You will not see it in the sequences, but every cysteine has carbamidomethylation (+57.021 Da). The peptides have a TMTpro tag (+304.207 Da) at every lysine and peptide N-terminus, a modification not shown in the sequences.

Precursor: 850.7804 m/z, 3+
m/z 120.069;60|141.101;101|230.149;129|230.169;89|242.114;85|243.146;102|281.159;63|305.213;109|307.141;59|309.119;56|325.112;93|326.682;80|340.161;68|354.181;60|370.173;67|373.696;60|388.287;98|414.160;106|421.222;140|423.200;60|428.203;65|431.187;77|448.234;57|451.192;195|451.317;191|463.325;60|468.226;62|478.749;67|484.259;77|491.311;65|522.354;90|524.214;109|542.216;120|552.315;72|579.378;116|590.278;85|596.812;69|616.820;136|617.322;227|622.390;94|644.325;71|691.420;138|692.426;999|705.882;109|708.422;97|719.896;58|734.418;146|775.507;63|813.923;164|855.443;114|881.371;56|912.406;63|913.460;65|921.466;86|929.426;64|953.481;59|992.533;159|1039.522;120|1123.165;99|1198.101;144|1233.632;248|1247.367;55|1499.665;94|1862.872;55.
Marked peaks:
- y1+, 451.317
- y3+, 708.422
- y6+, 1039.522
- y10+, 1499.665
- b2+, 491.311
- b8++, 705.882
- b10++, 813.923
- b11-H2O++, 855.443
- b12-NH3++, 913.460
- a2+, 463.325
- cleaved tag, 305.213
Plausible peptides:
1. SVAGKEDN[Deamidated]TDTDQEK: strong
Modifications: deamidation on N8 | Chemical formula: C88[13C]21H179N21[15N]6O41 | Monoisotopic mass: 2549.3278 Da | Share of listed intensity explained: 17% | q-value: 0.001 | Protein's organism: Homo sapiens | Neutral mass: 2549.319 Da

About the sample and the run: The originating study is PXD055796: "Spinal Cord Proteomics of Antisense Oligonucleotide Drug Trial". Source species: Homo sapiens. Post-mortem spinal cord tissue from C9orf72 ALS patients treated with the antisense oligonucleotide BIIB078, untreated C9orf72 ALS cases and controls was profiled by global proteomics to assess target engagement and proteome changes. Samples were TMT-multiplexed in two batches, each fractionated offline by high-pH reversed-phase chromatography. The sample: run type: fraction series; material: spinal cord tissue; extract: high-pH reversed-phase peptide fraction; fraction: 55. Cleaved with trypsin. Fragmentation by HCD; spectra measured on Orbitrap Astral.